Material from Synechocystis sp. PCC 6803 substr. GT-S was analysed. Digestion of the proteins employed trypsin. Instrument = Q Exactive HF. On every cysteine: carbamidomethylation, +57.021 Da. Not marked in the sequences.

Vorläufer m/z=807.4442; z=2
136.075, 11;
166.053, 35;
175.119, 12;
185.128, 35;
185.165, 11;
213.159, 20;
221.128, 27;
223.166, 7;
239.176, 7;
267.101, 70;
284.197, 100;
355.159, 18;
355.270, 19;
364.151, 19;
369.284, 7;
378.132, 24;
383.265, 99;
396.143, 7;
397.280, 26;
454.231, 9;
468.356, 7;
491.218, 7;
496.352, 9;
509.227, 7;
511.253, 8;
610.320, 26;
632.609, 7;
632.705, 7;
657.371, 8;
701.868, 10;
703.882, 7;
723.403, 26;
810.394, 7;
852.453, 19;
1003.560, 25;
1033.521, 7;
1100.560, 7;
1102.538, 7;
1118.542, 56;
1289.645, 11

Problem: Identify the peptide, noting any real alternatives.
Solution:
1) ALVVIPAGEVGVIETM(+15.99), probability 0.99

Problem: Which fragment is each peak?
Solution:
166.053 y1 +M(+15.99)
267.101 y2 +T
396.143 y3 +E
509.227 y4 +I
1118.542 y11
185.128 b2 +AL
284.197 b3 +V
383.265 b4 +V
496.352 b5 +I
378.132 y3-H2O
491.218 y4-H2O
355.270 a4
468.356 a5
185.165 int(LV-CO)
213.159 int(LV)
355.159 int(PAGE)
454.231 int(PAGEV)
511.253 int(PAGEVG)